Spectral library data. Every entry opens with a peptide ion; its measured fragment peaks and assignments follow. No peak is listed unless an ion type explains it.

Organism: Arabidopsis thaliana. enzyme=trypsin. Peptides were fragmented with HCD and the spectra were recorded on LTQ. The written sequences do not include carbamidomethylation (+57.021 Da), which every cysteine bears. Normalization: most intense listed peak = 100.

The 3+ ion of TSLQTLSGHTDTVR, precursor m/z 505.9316
101.071(26%) = immonium Q;110.071(61%) = immonium H;161.092(61%) = a2;171.077(22%) = b2-H2O;175.119(100%) = y1;189.087(58%) = b2
284.161(27%) = b3-H2O;375.233(24%) = y3;436.714(35%) = y8++;493.256(24%) = y9++;543.780(46%) = y10++;591.306(45%) = y5
598.804(32%) = y11-H2O++;599.299(60%) = y11-NH3++;785.386(25%) = y7;854.409(19%) = y8-H2O;872.422(54%) = y8;985.506(18%) = y9
1086.557(20%) = y10
Confidence in the match: 99%

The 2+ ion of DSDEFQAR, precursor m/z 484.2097
101.071(28%) = immonium Q;102.055(24%) = immonium E;120.081(49%) = immonium F;175.072(76%) = a2;175.119(100%) = y1;185.056(40%) = b2-H2O
203.066(38%) = b2;246.156(27%) = y2;300.083(26%) = b3-H2O;374.214(36%) = y3;521.284(76%) = y4;650.326(40%) = y5
765.351(62%) = y6
Confidence in the match: 99%

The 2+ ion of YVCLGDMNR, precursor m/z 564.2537
133.043(21%) = immonium C(cam);136.076(100%) = immonium Y;175.119(38%) = y1;235.144(79%) = a2;263.139(17%) = b2;420.202(18%) = y3
423.169(12%) = b3;592.250(40%) = y5;705.335(26%) = y6;865.364(51%) = y7
Confidence in the match: 99%